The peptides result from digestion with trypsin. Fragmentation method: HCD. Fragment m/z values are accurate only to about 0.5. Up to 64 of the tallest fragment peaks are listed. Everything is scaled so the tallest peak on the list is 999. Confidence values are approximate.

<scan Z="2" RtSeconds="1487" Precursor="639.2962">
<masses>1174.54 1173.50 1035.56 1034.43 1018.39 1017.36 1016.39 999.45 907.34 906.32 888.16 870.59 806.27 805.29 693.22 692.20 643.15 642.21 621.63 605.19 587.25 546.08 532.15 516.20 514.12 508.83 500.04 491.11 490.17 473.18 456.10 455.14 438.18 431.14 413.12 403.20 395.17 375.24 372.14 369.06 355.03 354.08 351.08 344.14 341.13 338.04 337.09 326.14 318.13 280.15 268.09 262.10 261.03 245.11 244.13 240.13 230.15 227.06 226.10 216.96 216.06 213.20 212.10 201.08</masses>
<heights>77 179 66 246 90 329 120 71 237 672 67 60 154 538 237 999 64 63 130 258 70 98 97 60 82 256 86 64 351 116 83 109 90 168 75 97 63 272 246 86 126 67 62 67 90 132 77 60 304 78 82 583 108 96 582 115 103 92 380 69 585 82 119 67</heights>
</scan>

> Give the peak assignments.
262.10 [y2] | 375.24 [y3] | 490.17 [y4] | 605.19 [y5] | 692.20 [y6] | 805.29 [y7] | 403.20 [y7++] | 906.32 [y8] | 1034.43 [y9] | 244.13 [b2] | 372.14 [b3] | 473.18 [b4] | 1016.39 [b9] | 587.25 [y5-H2O] | 1017.36 [y9-NH3] | 226.10 [b2-H2O] | 354.08 [b3-H2O] | 355.03 [b3-NH3] | 455.14 [b4-H2O] | 999.45 [b9-NH3] | 216.06 [a2] | 344.14 [a3] | 491.11 [y4 isotope] | 693.22 [y6 isotope] | 806.27 [y7 isotope] | 907.34 [y8 isotope] | 1018.39 [y9-NH3 isotope] | 1035.56 [y9 isotope]

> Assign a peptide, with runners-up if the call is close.
NEQTLSDDIDK
Confidence in the match: very high
Alternative assignments: n/a

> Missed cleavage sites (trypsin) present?
Zero.